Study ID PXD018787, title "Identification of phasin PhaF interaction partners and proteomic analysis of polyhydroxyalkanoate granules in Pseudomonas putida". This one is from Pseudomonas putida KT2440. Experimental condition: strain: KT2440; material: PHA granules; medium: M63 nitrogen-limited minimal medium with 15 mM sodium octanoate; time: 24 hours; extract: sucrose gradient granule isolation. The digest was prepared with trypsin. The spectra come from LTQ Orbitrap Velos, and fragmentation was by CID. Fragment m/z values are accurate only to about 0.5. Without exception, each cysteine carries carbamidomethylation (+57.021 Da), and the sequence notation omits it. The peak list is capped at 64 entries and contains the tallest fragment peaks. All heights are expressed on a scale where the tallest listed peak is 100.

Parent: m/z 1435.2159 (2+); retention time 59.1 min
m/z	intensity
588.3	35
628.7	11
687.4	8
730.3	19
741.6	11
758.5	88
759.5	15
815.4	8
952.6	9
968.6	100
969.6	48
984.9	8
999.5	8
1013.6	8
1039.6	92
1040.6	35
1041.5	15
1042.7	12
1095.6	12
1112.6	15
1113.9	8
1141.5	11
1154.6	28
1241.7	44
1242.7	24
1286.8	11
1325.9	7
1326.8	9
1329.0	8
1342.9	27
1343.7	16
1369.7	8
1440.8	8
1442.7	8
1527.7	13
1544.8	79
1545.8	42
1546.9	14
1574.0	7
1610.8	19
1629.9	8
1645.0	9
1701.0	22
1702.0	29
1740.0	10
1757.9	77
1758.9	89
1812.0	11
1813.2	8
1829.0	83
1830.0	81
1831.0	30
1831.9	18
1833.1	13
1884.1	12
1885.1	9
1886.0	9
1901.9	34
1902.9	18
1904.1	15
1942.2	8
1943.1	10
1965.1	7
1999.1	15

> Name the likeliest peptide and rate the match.
IALGQIDCGIAGGVDSTSDAPIAVNEGLR, probability 99%

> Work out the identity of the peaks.
y(5) (588.3); y(6) (687.4); y(7) (758.5); y(7) isotope (759.5); y(9) (968.6); y(9) isotope (969.6); a(10) (1013.6); y(10) (1039.6); y(10) isotope (1040.6); b(11)-NH3 (1095.6); b(11) (1112.6); a(12) (1141.5); y(11) (1154.6); y(12) (1241.7); y(12) isotope (1242.7); y(26)++ (1286.8); b(14) (1325.9); y(13) (1342.9); y(28)-H2O++ (1369.7); b(15) (1440.8); b(16) (1527.7); y(15) (1544.8); y(15) isotope (1545.8); b(17)-H2O (1610.8); y(17) (1701.0); y(18) (1757.9); y(18) isotope (1758.9); y(19)-NH3 (1812.0); y(19) (1829.0); y(19) isotope (1830.0); b(20) (1901.9); b(20) isotope (1902.9); y(20) (1942.2); y(20) isotope (1943.1); y(21) or b(21) (1999.1)